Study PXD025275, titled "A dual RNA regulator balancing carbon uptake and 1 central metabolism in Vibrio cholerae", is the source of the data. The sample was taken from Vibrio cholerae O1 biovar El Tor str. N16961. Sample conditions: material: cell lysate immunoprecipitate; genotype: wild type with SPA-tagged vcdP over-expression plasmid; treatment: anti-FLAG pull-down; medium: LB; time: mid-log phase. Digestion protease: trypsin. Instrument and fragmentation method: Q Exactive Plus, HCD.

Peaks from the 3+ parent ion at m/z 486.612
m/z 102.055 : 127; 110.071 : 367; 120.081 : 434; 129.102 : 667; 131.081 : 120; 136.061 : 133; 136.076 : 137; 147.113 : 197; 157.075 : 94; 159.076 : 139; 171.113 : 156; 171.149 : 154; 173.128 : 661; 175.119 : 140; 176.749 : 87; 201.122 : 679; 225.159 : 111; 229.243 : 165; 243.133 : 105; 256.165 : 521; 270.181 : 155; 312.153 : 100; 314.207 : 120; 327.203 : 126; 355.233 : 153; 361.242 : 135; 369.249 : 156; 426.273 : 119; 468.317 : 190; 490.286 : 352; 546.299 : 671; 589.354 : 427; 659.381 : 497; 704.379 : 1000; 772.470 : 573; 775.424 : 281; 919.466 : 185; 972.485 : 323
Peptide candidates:
#1 IGVVVAGSADVETLK (confident, 99%)
Mods: none; Chemical formula: C64H112N16O22; Theoretical neutral mass: 1456.8137 Da; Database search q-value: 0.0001; Species: Vibrio cholerae; Precursor neutral mass: 1456.814 Da
Assigned peaks: {"102.055": "E immonium", "129.102": "y1-H2O", "147.113": "y1", "171.113": "b2", "256.165": "int. GVV", "270.181": "b3", "327.203": "int. VVAG", "355.233": "int. GVVV", "361.242": "y3", "369.249": "b4", "468.317": "b5", "490.286": "y4", "589.354": "y5", "704.379": "y6", "775.424": "y7", "919.466": "y9", "972.485": "y10-H2O"}